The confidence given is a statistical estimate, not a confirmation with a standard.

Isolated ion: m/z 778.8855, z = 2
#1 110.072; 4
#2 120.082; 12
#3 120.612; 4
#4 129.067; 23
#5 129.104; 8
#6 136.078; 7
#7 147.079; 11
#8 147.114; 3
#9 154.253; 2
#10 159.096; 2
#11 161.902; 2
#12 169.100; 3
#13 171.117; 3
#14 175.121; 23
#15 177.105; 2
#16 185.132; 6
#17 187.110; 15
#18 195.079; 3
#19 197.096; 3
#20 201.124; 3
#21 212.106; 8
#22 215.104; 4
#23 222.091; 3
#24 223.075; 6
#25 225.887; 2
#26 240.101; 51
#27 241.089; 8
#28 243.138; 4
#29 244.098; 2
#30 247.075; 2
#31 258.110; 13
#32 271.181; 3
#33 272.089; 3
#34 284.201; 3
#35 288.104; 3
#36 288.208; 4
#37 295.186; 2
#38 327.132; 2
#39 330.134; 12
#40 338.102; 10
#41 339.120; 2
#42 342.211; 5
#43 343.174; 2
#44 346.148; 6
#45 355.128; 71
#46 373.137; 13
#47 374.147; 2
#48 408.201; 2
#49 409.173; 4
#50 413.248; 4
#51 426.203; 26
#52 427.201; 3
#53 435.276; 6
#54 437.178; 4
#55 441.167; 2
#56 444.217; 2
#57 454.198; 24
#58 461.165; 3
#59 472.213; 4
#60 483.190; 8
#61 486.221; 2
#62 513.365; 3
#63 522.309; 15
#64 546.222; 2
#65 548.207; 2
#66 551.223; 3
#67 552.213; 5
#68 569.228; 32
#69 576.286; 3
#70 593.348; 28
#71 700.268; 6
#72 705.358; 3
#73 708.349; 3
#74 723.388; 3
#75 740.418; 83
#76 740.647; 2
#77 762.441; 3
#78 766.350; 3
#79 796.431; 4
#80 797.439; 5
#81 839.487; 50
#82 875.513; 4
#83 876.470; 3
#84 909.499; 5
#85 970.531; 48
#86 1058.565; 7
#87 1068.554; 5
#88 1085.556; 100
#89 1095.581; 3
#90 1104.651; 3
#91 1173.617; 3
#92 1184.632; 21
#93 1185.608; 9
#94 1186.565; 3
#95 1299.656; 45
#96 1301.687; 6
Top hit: EQDVDMVFASFIR (very strong, 99%)
Modified residues: none
Molecular formula: C69H105N17O22S
Theoretical neutral mass: 1555.7341 Da
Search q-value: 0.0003
Taxon: Homo sapiens
Termini: one end was not made by the enzyme
Interpreted peaks:
y1 175.121
y2 288.208
y3 435.276
y4 522.309
y5 593.348
y6 740.418
y7 839.487
y8 970.531
y9 1085.556
y10 1184.632
y11 1299.656
b2 258.110
b3 373.137
b4 472.213
y2-NH3 271.181
y6-NH3 723.388
y12-H2O++ 705.358
b2-H2O 240.101
b2-NH3 241.089
b3-H2O 355.128
b4-H2O 454.198
b5-H2O 569.228
b6-H2O 700.268
a4 444.217
internal DV-CO 187.110
internal DV 215.104
internal QD 244.098
internal DVD 330.134
internal VDM 346.148
immonium F 120.082

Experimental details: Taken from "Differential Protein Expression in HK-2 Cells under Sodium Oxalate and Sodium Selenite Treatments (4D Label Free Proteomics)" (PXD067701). The sample was taken from Homo sapiens. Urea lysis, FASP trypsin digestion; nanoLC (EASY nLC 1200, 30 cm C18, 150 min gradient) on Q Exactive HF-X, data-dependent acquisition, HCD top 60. Sample conditions: strain: HK-2; material: cells. The enzyme used for digestion was trypsin. Dissociation method: HCD.